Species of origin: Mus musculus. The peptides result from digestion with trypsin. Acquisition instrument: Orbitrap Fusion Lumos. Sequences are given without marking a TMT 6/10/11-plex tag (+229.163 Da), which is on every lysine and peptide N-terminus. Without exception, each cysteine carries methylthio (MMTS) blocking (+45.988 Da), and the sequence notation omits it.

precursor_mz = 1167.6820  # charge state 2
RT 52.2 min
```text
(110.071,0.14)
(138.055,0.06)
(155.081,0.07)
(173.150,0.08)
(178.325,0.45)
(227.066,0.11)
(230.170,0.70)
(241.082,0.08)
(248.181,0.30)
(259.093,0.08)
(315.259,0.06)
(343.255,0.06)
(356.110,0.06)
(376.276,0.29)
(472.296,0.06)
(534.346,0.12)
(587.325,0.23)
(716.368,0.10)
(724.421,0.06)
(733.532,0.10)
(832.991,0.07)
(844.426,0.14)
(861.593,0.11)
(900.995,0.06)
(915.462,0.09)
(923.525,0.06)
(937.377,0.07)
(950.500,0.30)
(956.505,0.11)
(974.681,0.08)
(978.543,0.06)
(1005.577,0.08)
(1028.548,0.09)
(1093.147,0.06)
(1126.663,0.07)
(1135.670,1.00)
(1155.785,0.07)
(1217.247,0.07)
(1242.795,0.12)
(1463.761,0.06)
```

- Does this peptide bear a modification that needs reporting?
  Yes, it is modified: oxidation on M9.

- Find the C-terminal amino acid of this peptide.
  It is lysine (K).

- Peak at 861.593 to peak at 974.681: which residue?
  A gap of 113.088 fits leucine or isoleucine (L/I), residue mass 113.084.

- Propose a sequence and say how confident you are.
  IEDEQALGM(ox)QLQKK
Estimated confidence: fairly high

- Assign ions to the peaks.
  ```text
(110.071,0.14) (?)
(138.055,0.06) (?)
(155.081,0.07) (?)
(173.150,0.08) (?)
(178.325,0.45) (?)
(227.066,0.11) (?)
(230.170,0.70) (intact tag)
(241.082,0.08) (?)
(248.181,0.30) (?)
(259.093,0.08) (?)
(315.259,0.06) (a1)
(343.255,0.06) (b1)
(356.110,0.06) (?)
(376.276,0.29) (y1)
(472.296,0.06) (b2)
(534.346,0.12) (?)
(587.325,0.23) (b3)
(716.368,0.10) (b4)
(724.421,0.06) (?)
(733.532,0.10) (y2)
(832.991,0.07) (?)
(844.426,0.14) (b5)
(861.593,0.11) (y3)
(900.995,0.06) (?)
(915.462,0.09) (b6)
(923.525,0.06) (?)
(937.377,0.07) (?)
(950.500,0.30) (?)
(956.505,0.11) (?)
(974.681,0.08) (y4)
(978.543,0.06) (?)
(1005.577,0.08) (?)
(1028.548,0.09) (b7)
(1093.147,0.06) (?)
(1126.663,0.07) (?)
(1135.670,1.00) (parent-64^2)
(1155.785,0.07) (?)
(1217.247,0.07) (?)
(1242.795,0.12) (y7-64)
(1463.761,0.06) (?)
```

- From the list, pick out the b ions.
  b1, b2, b3, b4, b5, b6 and b7.